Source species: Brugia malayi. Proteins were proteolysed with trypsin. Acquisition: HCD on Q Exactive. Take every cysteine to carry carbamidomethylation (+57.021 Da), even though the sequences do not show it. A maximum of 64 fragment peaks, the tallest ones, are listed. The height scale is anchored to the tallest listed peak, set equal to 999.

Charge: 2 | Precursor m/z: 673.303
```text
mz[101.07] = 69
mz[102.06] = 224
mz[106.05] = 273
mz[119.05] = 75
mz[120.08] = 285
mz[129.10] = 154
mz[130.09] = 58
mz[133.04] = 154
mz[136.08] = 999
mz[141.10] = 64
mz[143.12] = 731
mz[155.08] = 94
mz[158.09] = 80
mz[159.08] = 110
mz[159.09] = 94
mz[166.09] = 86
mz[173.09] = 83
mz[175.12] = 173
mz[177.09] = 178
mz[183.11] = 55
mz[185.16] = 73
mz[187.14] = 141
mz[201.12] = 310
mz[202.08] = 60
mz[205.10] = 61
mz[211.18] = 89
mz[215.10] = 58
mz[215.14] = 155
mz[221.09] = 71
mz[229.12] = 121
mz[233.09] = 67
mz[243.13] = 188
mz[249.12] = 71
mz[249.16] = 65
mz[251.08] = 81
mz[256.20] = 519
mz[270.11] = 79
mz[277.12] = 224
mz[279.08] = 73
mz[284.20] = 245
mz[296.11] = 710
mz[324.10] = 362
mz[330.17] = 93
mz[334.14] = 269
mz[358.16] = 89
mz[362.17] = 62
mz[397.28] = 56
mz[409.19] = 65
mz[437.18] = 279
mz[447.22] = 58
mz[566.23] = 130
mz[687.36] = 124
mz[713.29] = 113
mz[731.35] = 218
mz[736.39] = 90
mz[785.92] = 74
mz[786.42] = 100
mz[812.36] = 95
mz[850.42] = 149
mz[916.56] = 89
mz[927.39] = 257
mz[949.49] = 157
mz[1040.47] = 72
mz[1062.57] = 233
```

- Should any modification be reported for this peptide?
  No modification to report.

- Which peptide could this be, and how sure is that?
  CYIEFVDIEAS
Confidence: 0.99
Could also be: -

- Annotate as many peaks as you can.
  136.08  immonium Y
296.11  a2
324.10  b2
120.08  immonium F
437.18  b3
106.05  y1
927.39  b7
102.06  immonium E
177.09  y2
133.04  a1
566.23  b4
713.29  b5
159.08  y2-H2O
812.36  b6
358.16  int(DIE)
1040.47  b8
409.19  a3
362.17  int(FVD)